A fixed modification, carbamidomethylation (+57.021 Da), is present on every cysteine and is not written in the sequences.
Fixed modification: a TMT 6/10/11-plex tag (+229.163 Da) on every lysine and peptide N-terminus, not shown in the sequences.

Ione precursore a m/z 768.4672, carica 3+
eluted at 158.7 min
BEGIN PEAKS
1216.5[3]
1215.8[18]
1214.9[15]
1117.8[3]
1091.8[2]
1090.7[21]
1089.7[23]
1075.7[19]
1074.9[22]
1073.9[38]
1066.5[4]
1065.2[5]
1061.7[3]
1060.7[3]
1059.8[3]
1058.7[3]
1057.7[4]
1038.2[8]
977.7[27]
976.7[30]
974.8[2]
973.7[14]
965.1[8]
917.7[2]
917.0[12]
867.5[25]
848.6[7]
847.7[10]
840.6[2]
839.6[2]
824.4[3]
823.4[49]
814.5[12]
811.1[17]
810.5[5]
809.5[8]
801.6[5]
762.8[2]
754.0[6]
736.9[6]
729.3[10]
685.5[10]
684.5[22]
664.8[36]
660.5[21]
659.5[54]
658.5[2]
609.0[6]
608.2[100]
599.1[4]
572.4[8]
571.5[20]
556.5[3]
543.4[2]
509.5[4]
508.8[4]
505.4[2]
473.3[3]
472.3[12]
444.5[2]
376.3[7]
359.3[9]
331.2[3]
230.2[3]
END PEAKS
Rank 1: ELVLYEIPTKPGEK
ID confidence: high, 99%
Runners-up: n/a
Chemical formula: C99[13C]12H182N19[15N]3O29; Calculated monoisotopic mass: 2302.3757 Da; Precursor mass error: +1.8 ppm; Intensity explained: 62%; Bonds covered: 11 of 13; Organism: Homo sapiens; Observed mass: 2302.380 Da; Residues whose order the peaks leave open: T9-K10, P11-G12
Fragment ions: a1 (331.2) | b1 (359.3) | y1 (376.3) | b2 (472.3) | b2 iso1 (473.3) | y2 (505.4) | a3 (543.4) | b3 (571.5) | b3 iso1 (572.4) | y7-H2O 2+ (599.1) | y7 2+ (608.2) | y4 (659.5) | y4 iso1 (660.5) | y8 2+ (664.8) | b4 (684.5) | b4 iso1 (685.5) | y9 2+ (729.3) | y10-H2O 2+ (801.6) | b10 2+ (823.4) | b5 (847.7) | y11 2+ (867.5) | y12 2+ (917.0) | b6 (976.7) | b7 (1089.7) | y6 (1117.8) | y7 (1214.9)

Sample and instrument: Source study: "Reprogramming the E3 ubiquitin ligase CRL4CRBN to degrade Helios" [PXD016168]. Biological source: Homo sapiens. The protease here was trypsin. Fragmentation by CID; spectra measured on Orbitrap Fusion Lumos. MS2 resolution: low (0.5 m/z tolerance).